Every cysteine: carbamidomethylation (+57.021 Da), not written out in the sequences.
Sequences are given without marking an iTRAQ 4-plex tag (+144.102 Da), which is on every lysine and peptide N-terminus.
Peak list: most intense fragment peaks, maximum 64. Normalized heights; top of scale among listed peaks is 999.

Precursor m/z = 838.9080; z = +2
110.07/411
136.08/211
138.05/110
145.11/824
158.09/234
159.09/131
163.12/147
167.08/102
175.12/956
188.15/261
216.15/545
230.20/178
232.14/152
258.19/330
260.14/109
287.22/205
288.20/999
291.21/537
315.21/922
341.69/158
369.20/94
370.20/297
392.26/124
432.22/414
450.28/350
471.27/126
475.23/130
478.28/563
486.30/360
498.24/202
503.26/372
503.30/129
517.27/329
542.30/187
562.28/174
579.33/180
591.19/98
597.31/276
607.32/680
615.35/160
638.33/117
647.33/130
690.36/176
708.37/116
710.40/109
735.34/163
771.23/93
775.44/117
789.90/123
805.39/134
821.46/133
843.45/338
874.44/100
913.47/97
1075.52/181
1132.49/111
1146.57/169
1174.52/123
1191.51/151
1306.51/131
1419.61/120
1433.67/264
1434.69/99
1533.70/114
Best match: LLDEEEATDNDLR - firm
Modifications: only the fixed ones
Calculated monoisotopic mass: 1675.8023 Da
Precursor error: -0.5 ppm
Protein match: Programmed cell death 6-interacting protein (Pdcd6ip, Q9WU78)
Protein positions: 457-469
Taxon: Mus musculus
Neutral mass: 1675.801 Da
Residues the ladder does not order: L2-D3, E5-D9, N10-D11
Peaks accounted for:
175.12 → y1+
288.20 → y2+
517.27 → y4+
1191.51 → y10+
1419.61 → y12+
258.19 → b1+
486.30 → b3+
615.35 → b4+
158.09 → y1-NH3+
230.20 → a1+
145.11 → whole tag

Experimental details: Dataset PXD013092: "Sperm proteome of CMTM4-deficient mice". Material from Mus musculus was analysed. Sample details: material: sperm; itraq mix: Cmtm4 knockout and wild type. Proteins were cut into peptides with trypsin. For these measurements the instrument was Q Exactive.